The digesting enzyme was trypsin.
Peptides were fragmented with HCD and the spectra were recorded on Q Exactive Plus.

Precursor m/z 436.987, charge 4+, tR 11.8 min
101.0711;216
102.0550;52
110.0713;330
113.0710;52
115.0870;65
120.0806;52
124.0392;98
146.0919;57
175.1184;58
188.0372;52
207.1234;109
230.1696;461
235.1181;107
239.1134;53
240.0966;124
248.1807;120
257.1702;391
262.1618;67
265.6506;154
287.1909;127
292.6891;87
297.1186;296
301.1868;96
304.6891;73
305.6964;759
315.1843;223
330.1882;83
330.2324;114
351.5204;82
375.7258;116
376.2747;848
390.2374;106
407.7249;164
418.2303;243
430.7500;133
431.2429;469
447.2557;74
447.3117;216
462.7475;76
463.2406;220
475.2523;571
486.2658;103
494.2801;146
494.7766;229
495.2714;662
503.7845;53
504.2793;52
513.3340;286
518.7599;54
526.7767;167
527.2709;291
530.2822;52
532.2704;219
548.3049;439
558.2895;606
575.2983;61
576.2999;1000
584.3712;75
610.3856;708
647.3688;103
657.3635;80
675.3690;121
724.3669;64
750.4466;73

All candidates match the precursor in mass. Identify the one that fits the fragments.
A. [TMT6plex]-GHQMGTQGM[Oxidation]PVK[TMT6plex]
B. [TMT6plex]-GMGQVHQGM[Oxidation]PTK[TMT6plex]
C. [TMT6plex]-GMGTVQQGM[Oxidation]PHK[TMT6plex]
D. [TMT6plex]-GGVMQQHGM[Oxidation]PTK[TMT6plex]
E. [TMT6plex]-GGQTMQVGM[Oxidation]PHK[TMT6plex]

Choose C, [TMT6plex]-GMGTVQQGM[Oxidation]PHK[TMT6plex].

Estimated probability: 0.99
Interpreted peaks:
mz,ion
101.0711,imm Q
110.0713,imm H
207.1234,int. PH-CO
230.1696,cleaved tag
235.1181,int. PH
257.1702,y2++
287.1909,b1+
305.6964,y3++
375.7258,y5-CH4SO++
376.2747,y1+
390.2374,a2+
407.7249,y5++
418.2303,b2+
447.2557,a3+
463.2406,y6-NH3++
475.2523,b3+
513.3340,y2+
527.2709,y7-NH3++
548.3049,a4+
558.2895,b4-H2O+
576.2999,b4+
610.3856,y3+
647.3688,a5+
657.3635,b5-H2O+
675.3690,b5+
750.4466,y5-CH4SO+